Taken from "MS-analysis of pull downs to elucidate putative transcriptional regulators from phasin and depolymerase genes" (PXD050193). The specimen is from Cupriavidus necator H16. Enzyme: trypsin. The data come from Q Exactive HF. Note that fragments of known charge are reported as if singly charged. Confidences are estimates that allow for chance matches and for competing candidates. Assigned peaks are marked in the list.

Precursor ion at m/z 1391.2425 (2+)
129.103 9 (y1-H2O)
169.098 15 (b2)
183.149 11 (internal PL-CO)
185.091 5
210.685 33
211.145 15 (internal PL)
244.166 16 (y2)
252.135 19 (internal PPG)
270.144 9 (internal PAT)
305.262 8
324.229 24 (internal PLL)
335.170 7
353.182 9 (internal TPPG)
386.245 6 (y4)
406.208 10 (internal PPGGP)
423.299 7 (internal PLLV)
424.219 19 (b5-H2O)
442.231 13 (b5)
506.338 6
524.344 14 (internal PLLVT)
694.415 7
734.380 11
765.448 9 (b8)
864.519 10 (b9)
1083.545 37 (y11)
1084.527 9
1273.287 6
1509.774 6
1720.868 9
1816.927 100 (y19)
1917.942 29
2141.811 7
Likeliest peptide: APATTPLLVTPPGGPTQVPEGAQQSAAPK
Estimated probability: 0.90
Elemental formula: C123H201N33O40
Calculated monoisotopic mass: 2780.4709 Da
Error: -0.1 ppm
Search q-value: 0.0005
Protein match: Hypothetical membrane associated protein (H16_A2637, Q0K8F2)
Position in protein: 156-184
Measured neutral mass: 2780.470 Da
Order not shown by the fragments: A1-P2, A3-T5, P6-L8, P11-V18, P19-S25, P28-K29